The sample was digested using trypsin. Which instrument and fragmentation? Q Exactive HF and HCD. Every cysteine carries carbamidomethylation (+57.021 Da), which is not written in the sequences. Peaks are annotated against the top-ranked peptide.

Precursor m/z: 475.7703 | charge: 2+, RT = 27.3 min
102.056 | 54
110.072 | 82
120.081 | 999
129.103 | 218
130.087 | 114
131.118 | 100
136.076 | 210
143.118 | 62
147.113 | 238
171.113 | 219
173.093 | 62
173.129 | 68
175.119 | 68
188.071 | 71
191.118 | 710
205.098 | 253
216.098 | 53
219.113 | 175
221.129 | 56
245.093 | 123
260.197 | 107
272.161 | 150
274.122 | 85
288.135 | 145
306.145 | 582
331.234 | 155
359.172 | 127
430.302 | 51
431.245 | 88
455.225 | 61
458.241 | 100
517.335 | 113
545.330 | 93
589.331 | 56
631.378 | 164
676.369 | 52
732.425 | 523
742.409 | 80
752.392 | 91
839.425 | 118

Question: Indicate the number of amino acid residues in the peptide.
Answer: Number of residues: 9.

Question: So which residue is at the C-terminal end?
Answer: Lysine, i.e. K.

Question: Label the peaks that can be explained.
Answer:
147.113: y1+ +K
260.197: y2+ +L
331.234: y3+ +A
430.302: y4+ +V
517.335: y5+ +S
631.378: y6+ +N
732.425: y7+ +T
219.113: b2+ +AF
129.103: y1-H2O+
130.087: y1-NH3+
431.245: y8-H2O++
191.118: a2+
143.118: int VA-CO
171.113: int VA
216.098: int TN
120.081: Imm-F

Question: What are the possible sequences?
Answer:
1) AFTNSVALK: confident, 99%

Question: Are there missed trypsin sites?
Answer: No.

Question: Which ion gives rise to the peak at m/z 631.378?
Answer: m/z 631.378 = y6+; the last 6 residues (NSVALK), charge 1+.

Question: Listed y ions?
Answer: y1, y2, y3, y4, y5, y6 and y7.